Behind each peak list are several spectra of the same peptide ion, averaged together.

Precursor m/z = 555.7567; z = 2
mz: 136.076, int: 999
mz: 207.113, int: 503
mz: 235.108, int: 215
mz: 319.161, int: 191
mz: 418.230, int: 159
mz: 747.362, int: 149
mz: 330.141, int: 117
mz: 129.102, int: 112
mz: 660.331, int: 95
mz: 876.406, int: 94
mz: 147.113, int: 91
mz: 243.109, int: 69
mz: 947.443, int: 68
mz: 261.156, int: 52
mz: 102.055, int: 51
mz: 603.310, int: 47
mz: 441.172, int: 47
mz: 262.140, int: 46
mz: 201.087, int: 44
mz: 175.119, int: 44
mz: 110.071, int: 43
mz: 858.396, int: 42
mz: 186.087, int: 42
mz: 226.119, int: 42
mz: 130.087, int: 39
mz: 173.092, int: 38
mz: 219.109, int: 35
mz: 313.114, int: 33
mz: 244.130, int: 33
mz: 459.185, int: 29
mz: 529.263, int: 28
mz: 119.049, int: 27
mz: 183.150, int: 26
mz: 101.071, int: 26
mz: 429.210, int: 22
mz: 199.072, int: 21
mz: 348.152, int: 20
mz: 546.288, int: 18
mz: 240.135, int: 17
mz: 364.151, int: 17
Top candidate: YAESGGQVGDK
Confidence: near certain, 99%
Molecular formula: C46H71N13O19 | Monoisotopic mass: 1109.4989 Da | Backbone bonds with an ion: 10 of 10 | Source protein: Alanine--tRNA ligase (alaS, P00957)
Explained peaks: 101.071 immonium Q, 102.055 immonium E, 129.102 y1-H2O+, 130.087 y1-NH3+, 136.076 immonium Y, 147.113 y1+, 173.092 internal AE-CO, 186.087 internal GQ, 201.087 internal AE, 207.113 a2+, 235.108 b2+, 243.109 internal GGQ, 244.130 y2-H2O+, 262.140 y2+, 319.161 y3+, 330.141 internal SGGQ, 364.151 b3+, 418.230 y4+, 529.263 y5-NH3+, 546.288 y5+, 603.310 y6+, 660.331 y7+, 747.362 y8+, 858.396 y9-H2O+, 876.406 y9+, 947.443 y10+

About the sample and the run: Sample organism: Escherichia coli. Fragmentation was carried out by HCD.